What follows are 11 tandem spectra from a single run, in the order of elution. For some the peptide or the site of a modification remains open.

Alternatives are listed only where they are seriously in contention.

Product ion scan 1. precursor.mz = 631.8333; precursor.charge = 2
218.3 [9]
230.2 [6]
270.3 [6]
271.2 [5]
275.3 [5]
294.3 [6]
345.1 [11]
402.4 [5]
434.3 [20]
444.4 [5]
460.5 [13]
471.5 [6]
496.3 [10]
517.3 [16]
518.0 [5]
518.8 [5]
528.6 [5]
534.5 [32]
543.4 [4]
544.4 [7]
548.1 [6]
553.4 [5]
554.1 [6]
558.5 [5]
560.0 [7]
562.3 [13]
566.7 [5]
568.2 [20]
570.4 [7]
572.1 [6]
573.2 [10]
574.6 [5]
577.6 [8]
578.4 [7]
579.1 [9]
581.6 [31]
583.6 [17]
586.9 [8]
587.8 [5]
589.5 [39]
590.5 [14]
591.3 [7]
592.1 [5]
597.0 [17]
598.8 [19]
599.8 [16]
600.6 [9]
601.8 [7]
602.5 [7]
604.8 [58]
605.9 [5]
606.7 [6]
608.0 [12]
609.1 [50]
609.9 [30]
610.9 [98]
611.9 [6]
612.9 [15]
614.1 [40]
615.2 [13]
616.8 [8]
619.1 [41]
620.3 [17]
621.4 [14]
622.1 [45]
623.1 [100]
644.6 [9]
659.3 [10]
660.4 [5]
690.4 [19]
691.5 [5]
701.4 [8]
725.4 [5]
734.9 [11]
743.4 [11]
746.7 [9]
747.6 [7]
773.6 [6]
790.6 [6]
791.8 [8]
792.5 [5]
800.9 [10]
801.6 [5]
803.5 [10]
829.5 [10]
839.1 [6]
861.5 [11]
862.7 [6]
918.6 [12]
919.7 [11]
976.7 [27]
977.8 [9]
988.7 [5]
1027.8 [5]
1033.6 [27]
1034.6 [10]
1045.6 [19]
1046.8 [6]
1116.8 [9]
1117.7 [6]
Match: TKDDLAK(cam)SEAK
Confidence: likely
Ion assignments:
precursor-H2O++ 623.1
y10++ 581.6
y9 1033.6
y4 434.3
b9 1045.6
y6 690.4
y9++ 517.3
y8 918.6
b3 345.1
b7 829.5
y9 M+1 1034.6
y7 803.5
b5 573.2
y2 218.3
b9 M+1 1046.8
b2 230.2
y6 M+1 691.5

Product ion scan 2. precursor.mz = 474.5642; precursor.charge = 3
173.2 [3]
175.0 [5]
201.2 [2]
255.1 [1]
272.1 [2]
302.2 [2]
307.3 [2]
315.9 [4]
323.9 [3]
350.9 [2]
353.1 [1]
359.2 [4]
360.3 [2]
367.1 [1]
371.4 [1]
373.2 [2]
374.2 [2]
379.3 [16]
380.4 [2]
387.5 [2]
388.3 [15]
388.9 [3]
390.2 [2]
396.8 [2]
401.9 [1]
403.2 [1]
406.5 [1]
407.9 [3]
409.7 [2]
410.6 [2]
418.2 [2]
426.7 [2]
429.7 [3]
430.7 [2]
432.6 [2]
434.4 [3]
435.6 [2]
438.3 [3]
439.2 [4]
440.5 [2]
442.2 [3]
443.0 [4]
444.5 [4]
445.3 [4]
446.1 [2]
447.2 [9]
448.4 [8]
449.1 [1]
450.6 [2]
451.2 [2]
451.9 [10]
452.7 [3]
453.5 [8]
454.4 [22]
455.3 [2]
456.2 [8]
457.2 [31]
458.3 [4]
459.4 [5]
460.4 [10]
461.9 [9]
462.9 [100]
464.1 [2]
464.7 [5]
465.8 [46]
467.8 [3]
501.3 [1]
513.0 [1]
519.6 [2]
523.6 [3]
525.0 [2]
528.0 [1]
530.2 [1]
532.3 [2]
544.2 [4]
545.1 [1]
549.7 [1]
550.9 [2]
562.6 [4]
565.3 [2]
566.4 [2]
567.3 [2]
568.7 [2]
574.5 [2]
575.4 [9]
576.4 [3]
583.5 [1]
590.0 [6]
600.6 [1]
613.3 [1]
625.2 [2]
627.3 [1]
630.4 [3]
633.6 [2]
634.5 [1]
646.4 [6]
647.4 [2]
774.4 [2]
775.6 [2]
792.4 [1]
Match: ERFETERN(deam)SPR
Confidence: probable
Competing matches: ERFETER(cit)NSPR (unlikely)
Ion assignments, assuming the first:
b7-H2O++ 465.8
y4-NH3 457.2
y4-H2O 456.2
y1 175.0
y4-NH3 M+1 458.3
y3 359.2
y5 630.4
y2 272.1

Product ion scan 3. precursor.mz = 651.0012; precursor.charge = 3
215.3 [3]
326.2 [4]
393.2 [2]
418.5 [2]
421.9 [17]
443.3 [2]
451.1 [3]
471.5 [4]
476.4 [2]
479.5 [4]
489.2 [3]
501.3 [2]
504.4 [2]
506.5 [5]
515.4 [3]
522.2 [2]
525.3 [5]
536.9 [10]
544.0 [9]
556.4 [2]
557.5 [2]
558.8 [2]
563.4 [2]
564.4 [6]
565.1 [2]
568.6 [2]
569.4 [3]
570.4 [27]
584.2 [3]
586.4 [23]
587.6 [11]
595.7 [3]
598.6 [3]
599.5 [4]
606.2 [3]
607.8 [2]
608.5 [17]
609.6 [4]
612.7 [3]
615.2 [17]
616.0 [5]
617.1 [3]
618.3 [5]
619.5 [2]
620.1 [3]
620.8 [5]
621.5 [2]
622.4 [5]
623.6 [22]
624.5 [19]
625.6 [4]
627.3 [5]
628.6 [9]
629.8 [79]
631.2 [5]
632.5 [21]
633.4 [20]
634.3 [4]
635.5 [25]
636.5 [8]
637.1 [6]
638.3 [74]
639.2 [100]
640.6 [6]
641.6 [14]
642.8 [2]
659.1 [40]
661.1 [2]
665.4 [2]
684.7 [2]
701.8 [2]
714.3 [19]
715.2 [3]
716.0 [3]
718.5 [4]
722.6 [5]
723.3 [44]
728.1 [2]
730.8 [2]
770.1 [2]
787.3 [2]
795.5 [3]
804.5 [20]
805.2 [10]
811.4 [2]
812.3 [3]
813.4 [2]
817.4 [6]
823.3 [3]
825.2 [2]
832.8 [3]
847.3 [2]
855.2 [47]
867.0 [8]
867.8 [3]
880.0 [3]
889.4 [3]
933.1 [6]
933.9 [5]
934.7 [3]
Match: ELTYQTEEDRK(cam)NVLR
Confidence: possible
Competing matches: ELTYQTEED(cam)RKNVLR (unlikely); ELTYQTEE(cam)DRKNVLR (unlikely)
Ion assignments, assuming the first:
y13++ 855.2
y11++ 723.3
y10++ 659.1
y13+++ 570.4
b5 635.5
y12++ 804.5
y6++ 421.9
y9++ 608.5
y12+++ 536.9
y8++ 544.0
b5 M+1 636.5
y4 501.3

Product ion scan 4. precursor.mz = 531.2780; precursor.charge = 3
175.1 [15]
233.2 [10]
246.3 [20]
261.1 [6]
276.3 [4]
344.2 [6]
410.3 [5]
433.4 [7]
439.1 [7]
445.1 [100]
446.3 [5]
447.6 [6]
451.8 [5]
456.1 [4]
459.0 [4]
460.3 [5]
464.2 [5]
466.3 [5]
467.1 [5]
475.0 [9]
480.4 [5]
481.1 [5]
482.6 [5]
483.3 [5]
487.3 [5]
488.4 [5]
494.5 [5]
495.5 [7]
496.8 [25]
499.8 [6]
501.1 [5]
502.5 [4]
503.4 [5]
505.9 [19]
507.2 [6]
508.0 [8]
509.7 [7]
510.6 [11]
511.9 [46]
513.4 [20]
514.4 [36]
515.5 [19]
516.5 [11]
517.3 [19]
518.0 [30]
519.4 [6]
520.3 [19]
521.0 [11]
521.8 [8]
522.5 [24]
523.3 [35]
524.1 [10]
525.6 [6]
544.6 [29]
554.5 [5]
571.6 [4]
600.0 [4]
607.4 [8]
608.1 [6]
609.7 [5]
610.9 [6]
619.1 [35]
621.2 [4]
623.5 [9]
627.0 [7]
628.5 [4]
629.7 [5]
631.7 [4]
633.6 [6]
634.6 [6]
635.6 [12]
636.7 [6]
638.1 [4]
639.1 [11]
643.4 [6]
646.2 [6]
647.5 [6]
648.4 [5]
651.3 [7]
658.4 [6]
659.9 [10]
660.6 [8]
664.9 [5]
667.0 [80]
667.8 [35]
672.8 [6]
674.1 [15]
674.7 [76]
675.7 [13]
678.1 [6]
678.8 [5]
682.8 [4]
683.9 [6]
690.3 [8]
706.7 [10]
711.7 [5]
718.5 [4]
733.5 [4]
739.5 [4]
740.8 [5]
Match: VSEKASLSSQADLQ(deam)K
Confidence: unlikely
Competing matches: VSEKASLSSQ(deam)ADLQK (unlikely)
Ion assignments, assuming the first:
b9++ 445.1
y12++ 639.1

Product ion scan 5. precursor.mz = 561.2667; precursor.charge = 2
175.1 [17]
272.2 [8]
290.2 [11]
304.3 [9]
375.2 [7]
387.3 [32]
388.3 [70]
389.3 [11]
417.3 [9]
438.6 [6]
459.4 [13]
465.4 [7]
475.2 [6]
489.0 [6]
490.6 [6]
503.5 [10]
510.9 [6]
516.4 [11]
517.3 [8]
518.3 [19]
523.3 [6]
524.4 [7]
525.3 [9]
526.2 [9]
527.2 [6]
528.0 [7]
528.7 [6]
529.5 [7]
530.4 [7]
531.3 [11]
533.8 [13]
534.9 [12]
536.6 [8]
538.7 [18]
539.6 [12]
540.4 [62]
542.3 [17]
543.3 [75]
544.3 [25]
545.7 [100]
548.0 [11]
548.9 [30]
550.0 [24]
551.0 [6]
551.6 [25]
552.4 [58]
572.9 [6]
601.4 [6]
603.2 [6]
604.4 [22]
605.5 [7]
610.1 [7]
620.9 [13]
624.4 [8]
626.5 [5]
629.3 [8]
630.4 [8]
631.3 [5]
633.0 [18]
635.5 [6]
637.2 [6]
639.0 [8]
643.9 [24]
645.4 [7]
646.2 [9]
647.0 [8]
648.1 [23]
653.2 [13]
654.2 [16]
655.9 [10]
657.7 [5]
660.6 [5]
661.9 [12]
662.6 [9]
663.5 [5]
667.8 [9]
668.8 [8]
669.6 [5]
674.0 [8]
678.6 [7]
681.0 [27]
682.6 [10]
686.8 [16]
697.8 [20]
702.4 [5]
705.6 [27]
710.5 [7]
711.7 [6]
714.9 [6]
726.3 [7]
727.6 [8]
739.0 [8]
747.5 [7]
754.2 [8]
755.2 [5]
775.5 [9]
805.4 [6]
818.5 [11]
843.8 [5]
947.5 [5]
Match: (carb)-EMLTTQAER
Confidence: unlikely
Ion assignments:
precursor-H2O++ 552.4
y6 705.6
y5 604.4
b4 518.3
y1 175.1
y7 or b7 818.5
y4 503.5
y2 or b2 304.3
b3 417.3
y3 375.2
b6 747.5
y5 M+1 605.5
b5-H2O 601.4
b8 947.5

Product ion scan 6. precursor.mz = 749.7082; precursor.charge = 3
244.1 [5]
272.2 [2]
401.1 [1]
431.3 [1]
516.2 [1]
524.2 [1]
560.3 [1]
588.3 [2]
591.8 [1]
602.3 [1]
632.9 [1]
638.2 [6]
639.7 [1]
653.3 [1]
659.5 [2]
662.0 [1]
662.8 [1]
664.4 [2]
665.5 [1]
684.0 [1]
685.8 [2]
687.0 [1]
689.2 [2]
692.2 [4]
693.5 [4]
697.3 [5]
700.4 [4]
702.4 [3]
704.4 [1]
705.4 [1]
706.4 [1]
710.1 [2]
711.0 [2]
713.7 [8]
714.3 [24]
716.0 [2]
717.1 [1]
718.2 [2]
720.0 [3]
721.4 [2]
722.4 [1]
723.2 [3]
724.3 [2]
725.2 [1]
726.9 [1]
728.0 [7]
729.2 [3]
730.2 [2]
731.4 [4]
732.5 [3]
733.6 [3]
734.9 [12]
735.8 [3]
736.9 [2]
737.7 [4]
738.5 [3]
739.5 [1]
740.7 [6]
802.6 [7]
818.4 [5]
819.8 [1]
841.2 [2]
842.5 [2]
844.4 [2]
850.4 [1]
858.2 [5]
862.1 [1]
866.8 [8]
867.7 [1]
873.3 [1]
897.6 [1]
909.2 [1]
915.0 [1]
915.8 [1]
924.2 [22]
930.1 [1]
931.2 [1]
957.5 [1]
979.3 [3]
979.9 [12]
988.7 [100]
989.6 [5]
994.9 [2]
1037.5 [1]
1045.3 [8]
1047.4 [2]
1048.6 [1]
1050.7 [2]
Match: (cam)-TLEDQLSEVKTKEEEQQR
Confidence: probable
Ion assignments:
y16++ 988.7
y15++ 924.2
y16-NH3++ or y16-H2O++ 979.9
y14++ 866.8
y13++ 802.6
y6 818.4
y11++ 702.4
y5 689.2
y9++ 588.3
b2 272.2
y8 1047.4
y8 M+1 1048.6

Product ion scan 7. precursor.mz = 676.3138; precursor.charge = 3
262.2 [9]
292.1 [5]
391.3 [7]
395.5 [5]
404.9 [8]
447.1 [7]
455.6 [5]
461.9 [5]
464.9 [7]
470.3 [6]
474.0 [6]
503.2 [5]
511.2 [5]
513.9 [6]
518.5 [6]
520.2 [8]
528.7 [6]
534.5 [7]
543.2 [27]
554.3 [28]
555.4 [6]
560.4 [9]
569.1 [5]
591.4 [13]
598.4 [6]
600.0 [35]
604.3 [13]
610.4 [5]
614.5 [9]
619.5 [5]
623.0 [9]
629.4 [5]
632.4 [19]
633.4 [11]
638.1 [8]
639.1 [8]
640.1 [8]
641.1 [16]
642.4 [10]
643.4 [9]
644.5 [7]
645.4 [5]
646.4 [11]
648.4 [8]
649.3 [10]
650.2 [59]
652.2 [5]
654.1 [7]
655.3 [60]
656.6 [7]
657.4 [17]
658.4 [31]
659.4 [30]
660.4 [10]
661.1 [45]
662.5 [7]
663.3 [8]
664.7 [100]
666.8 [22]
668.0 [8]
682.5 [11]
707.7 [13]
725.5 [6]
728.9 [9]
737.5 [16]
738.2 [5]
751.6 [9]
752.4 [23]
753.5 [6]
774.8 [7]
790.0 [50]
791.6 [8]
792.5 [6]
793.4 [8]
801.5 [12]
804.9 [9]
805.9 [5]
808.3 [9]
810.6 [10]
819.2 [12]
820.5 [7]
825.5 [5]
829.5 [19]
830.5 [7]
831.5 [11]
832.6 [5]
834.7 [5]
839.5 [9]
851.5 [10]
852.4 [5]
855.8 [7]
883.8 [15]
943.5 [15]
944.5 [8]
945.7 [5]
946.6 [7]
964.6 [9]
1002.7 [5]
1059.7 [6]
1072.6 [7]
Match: RSDK(cam)YTFENFQYESR
Confidence: unlikely
Competing matches: (cam)-RSDKYTFENFQYESR (unlikely); RSD(cam)KYTFENFQYESR (unlikely); RSDKYTFE(cam)NFQYESR (unlikely)
Ion assignments, assuming the first:
b10-H2O++ 664.7
y10++ 661.1
b9++ 600.0
y4 554.3
b8++ 543.2
y6 829.5
b11++ 737.5
b13++ or y13-H2O++ 883.8
y7 943.5
b12++ 819.2
y5 682.5
y2 262.2
y7 M+1 944.5
y8 1072.6
y3 391.3
y6 M+1 830.5
y4 M+1 555.4
y9++ 610.4

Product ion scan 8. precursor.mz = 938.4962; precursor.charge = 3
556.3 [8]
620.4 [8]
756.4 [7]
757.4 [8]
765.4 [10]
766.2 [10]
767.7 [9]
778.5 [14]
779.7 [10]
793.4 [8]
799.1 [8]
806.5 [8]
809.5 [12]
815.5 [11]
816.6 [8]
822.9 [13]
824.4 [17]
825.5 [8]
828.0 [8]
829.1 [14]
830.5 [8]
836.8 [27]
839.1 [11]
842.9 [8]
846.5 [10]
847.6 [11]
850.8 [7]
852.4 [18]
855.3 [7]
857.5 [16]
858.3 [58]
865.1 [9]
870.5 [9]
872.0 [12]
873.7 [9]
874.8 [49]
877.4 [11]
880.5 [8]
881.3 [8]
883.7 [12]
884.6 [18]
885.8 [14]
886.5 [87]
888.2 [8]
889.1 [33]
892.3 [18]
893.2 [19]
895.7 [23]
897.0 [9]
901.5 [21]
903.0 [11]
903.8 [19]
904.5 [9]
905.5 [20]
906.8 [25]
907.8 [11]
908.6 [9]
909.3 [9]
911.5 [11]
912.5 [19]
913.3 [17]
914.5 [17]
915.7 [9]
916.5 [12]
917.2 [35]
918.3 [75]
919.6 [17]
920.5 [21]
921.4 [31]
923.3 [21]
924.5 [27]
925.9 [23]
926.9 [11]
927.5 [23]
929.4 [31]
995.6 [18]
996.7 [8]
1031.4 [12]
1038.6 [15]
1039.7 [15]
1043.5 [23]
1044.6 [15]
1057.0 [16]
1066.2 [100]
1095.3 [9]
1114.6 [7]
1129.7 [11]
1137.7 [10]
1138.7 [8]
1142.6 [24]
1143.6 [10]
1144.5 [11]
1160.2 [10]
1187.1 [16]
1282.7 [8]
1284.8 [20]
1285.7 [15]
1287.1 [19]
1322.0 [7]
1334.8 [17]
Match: IEAQNKPFDAK(me)SSVFVVDAKESYVK
Confidence: probable
Ion assignments:
b9 1043.5
y11 or b23++ 1284.8
b18++ 995.6
y7 824.4
y9 1038.6
b9 M+1 1044.6
y20++ 1129.7
b15++ 839.1
y10 1137.7
b14++ 765.4
b20++ 1095.3
b5 556.3
y10 M+1 1138.7
y7 M+1 825.5
b10 1114.6
y15++ 850.8
b14-H2O++ 756.4

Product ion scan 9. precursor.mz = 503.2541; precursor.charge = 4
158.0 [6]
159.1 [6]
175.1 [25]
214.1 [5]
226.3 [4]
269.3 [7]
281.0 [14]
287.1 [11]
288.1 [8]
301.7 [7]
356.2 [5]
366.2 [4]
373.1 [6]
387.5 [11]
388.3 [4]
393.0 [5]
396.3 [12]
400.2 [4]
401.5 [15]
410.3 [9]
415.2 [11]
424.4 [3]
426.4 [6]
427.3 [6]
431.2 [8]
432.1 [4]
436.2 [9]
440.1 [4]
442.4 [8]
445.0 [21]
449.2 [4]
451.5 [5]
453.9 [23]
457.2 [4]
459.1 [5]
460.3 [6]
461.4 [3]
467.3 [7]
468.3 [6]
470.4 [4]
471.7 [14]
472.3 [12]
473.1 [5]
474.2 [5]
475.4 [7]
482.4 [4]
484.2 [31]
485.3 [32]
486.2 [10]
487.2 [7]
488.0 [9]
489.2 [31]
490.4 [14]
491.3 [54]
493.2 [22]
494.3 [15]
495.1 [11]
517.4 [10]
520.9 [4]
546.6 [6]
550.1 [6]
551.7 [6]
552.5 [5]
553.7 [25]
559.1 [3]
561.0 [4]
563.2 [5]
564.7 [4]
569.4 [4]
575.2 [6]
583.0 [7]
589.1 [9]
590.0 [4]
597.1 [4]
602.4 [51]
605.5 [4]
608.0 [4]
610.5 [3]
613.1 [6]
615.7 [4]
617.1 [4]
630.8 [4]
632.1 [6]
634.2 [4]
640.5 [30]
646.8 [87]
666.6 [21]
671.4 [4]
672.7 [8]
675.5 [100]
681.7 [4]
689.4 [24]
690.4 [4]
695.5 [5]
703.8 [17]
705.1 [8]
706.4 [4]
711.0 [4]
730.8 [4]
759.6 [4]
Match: (cam)-SSKELEDMNQKLFDLR
Confidence: possible
Competing matches: SSK(cam)ELEDMNQKLFDLR (unlikely); SSKE(cam)LEDMNQKLFDLR (unlikely)
Ion assignments, assuming the first:
b5 602.4
b4 or b8++ 489.2
y10++ 640.5
y1 175.1
y6++ 396.3
y8++ 517.4

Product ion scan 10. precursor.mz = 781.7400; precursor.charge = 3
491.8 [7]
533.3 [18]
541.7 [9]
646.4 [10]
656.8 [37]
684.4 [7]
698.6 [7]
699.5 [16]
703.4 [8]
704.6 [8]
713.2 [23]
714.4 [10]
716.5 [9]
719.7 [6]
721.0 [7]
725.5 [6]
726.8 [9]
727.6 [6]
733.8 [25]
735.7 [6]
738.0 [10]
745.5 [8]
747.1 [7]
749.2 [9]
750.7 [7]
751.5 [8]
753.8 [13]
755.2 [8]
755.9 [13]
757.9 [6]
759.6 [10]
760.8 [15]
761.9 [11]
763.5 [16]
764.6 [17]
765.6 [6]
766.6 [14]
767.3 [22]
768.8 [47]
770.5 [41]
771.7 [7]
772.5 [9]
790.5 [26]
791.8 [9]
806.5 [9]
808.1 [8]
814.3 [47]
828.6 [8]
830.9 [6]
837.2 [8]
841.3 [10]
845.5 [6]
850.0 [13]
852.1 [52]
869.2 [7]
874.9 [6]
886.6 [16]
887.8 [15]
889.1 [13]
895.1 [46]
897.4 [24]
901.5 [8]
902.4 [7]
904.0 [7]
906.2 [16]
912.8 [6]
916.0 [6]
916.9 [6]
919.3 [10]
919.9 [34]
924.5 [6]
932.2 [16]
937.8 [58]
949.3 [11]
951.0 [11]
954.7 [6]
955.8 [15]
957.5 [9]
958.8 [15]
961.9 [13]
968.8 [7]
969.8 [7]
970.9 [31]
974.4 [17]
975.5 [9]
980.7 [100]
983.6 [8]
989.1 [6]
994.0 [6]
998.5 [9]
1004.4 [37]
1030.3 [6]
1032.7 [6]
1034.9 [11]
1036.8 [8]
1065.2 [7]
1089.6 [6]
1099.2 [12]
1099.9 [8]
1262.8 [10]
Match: AKVKLE(cam)QQVDDLEGSLEQEK
Confidence: unlikely
Competing matches: (cam)-AKVKLEQQVDDLEGSLEQEK (unlikely); AKVK(cam)LEQQVDDLEGSLEQEK (unlikely); AK(cam)VKLEQQVDDLEGSLEQEK (unlikely)
Ion assignments, assuming the first:
b13-H2O++ 768.8
b11++ 656.8
y8 919.9
b17++ 970.9
y7 790.5
b12++ 713.2
b16++ 906.2
b19++ 1099.2
b18++ 1034.9
y5 646.4
y11 1262.8
b6 726.8
b9++ 541.7
y9 1032.7

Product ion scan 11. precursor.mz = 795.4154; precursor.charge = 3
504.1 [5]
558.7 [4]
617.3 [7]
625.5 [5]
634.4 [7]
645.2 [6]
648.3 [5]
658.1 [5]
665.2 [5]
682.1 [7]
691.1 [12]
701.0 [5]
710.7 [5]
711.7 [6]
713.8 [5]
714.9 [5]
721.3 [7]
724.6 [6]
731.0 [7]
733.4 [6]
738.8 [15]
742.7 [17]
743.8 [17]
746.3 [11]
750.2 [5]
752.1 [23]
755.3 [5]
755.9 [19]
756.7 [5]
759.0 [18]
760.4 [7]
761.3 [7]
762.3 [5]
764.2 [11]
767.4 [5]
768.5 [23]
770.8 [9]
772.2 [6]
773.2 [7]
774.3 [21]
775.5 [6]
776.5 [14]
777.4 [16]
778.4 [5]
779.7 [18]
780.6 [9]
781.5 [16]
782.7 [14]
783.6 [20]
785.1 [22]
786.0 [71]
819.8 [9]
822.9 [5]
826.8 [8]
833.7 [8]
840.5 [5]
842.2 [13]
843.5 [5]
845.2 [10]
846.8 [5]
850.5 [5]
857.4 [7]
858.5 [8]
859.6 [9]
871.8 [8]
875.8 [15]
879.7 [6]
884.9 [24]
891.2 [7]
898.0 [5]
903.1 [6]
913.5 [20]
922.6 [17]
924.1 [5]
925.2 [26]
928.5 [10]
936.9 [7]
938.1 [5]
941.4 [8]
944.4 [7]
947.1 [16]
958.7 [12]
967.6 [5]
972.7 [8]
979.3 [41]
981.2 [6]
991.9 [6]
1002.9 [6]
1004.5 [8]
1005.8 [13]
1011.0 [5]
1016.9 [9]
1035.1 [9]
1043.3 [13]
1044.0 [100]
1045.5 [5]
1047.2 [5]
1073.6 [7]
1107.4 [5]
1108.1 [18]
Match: (cam)-IKELQARIEELEEEIEAER
Confidence: unlikely
Competing matches: (cam)-LKELQARIEELEEELEAER (unlikely); IK(cam)ELQARIEELEEEIEAER (unlikely)
Ion assignments, assuming the first:
y17++ 1044.0
y16++ 979.3
y15++ 922.6
b16++ 1005.8
b11++ 691.1
y6 746.3
y8 1004.5
y14++ or y7-NH3 858.5
y5 617.3

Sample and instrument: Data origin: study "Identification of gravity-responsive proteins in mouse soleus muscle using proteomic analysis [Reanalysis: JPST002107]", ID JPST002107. The analysed material came from Mus musculus. Experimental condition: strain: C57BL/6J; material: soleus muscle; treatment: hindlimb unloading. The peptides result from digestion with trypsin. Instrument: LTQ Orbitrap Elite. Expect fragment mass errors of up to 0.5 m/z.